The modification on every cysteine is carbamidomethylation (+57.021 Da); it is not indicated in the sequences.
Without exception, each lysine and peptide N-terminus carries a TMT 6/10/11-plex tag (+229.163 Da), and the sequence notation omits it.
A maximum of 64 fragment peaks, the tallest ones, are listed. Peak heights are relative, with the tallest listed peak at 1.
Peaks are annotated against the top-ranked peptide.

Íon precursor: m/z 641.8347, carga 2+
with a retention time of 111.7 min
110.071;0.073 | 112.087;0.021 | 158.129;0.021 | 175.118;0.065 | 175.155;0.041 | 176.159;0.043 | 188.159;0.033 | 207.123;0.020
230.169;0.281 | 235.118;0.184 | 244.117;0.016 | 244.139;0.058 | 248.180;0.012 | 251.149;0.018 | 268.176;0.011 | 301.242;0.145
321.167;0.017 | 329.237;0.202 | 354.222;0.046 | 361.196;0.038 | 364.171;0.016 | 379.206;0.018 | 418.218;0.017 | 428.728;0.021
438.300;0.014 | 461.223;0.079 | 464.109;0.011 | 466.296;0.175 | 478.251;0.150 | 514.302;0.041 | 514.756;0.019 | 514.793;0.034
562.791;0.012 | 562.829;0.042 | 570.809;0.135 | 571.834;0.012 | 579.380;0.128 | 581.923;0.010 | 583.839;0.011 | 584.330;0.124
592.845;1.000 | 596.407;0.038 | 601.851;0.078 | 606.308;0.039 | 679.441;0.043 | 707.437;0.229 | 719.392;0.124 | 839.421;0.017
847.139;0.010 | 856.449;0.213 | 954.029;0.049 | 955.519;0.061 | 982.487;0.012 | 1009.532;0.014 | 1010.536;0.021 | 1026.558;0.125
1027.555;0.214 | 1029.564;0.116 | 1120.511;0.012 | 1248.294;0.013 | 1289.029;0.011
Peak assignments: 175.118 [y1+ +R] | 329.237 [b1+ +V] | 466.296 [b2+ +H] | 579.380 [b3+ +L] | 707.437 [b4+ +Q] | 354.222 [b4++] | 244.139 [y2-H3PO4+] | 478.251 [y4-H3PO4+] | 606.308 [y5-H3PO4+] | 719.392 [y6-H3PO4+] | 856.449 [y7-H3PO4+] | 428.728 [y7-H3PO4++] | 301.242 [a1+] | 438.300 [a2+] | 679.441 [a4+] | 592.845 [prec-H3PO4++] | 207.123 [internal-PH-CO] | 235.118 [internal-PH] | 251.149 [internal-HL] | 379.206 [internal-HLQ] | 110.071 [Imm-H] | 112.087 [Imm-R-NH3] | 230.169 [tag ion]
Top candidate: VHLQPHS[Phospho]R - very strong
PTMs: phosphorylation on S7
Formula: C50[13C]4H89N17[15N]O16P
Theoretical neutral mass: 1281.6546 Da
Precursor error: +0.2 ppm
Intensity explained: 67%
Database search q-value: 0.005
Source protein: Uncharacterized protein (CHLRE_07g350350v5, A8IU61)
Observed mass: 1281.655 Da
Residues the ladder does not order: P5-S7

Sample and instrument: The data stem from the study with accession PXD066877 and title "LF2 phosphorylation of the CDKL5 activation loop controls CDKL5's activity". The origin of the sample is Chlamydomonas reinhardtii. Recorded for this sample: method: TMT 6-plex, Q Exactive Plus. Proteins were digested with trypsin. Which fragmentation method? HCD.